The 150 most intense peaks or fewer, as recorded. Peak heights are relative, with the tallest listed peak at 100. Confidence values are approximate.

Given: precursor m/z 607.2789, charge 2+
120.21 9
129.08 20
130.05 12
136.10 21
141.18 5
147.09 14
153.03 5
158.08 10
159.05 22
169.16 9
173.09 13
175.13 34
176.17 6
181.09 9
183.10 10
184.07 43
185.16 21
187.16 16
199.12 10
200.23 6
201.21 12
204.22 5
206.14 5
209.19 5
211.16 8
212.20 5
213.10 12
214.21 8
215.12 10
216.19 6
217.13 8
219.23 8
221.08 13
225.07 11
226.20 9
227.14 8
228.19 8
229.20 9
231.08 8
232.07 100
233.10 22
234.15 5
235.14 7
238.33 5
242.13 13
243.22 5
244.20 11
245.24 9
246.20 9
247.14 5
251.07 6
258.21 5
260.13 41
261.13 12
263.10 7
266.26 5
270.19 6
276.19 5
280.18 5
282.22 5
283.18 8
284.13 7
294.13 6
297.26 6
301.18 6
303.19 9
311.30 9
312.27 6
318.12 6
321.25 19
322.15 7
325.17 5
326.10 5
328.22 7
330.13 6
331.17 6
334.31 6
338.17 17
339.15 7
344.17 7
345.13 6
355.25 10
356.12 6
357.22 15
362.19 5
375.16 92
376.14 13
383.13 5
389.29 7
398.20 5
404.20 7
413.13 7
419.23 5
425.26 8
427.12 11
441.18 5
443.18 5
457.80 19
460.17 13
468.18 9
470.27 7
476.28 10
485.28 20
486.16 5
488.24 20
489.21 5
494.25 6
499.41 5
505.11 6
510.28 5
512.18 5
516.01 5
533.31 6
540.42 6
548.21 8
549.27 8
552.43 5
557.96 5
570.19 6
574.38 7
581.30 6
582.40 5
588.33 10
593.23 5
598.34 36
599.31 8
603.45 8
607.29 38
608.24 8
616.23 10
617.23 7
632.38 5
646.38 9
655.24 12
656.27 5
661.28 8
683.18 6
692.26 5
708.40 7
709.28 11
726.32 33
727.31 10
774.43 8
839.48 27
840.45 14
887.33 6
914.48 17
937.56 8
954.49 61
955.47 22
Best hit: GEIGMAS[Phospho]IDLK (very high, 99%)
Modifications: phosphorylation on S7
Precursor error: -2.4 ppm
Explained intensity: 31%
Source protein: MutS protein homolog 4 (Msh4, Q99MT2)
Protein positions: 191-201
Organism: Mus musculus
Fragment matches:
- 129.08: y1-H2O
- 147.09: y1
- 159.05: a2
- 169.16: b2-H2O
- 187.16: b2
- 242.13: y2-H2O
- 260.13: y2
- 282.22: b3-H2O
- 357.22: b4
- 375.16: y3
- 376.14: y3 13C
- 457.80: y8 2+
- 488.24: b5 or y4
- 598.34: prec-H2O 2+
- 655.24: y5
- 656.27: y5 13C
- 726.32: y6 or b7
- 839.48: b8
- 840.45: b8 13C
- 914.48: y8
- 954.49: b9
- 955.47: b9 13C

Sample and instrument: Sample species: Mus musculus. Sample conditions: material: spinal cord lysate; extract: SDS-PAGE gel slice, in-gel trypsin digest. Recorded on Orbitrap Fusion Lumos. Fragment tolerance: 0.5 m/z.